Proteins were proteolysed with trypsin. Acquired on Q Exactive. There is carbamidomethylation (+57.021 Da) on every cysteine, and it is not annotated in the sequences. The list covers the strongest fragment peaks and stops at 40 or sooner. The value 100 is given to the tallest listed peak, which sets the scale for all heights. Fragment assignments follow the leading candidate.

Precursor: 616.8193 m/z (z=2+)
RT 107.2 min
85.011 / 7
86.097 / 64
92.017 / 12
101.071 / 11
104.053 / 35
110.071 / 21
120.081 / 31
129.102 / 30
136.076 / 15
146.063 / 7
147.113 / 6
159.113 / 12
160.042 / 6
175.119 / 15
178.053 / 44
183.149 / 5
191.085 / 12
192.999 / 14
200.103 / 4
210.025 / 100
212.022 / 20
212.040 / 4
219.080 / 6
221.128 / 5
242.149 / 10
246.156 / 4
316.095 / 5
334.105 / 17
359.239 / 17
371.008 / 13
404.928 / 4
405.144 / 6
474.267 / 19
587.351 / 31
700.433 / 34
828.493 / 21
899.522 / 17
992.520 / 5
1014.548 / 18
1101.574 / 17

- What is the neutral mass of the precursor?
  With 1.00728 as the proton mass, (m/z − 1.00728) × 2 = 1231.624 Da.

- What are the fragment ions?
  L/I immonium (86.097), Q immonium (101.071), M immonium (104.053), y1 (175.119), a2 (191.085), int AQ (200.103), b2 (219.080), int QL (242.149), y2 (246.156), b3-18 (316.095), b3 (334.105), y3 (359.239), b4 (405.144), y4 (474.267), y5 (587.351), y6 (700.433), y7 (828.493), y8 (899.522), y9 (1014.548)

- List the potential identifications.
  1. MSDAQLLDIAR, 0.99

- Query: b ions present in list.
  b2, b3 and b4.

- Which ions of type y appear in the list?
  y1, y2, y3, y4, y5, y6, y7, y8 and y9.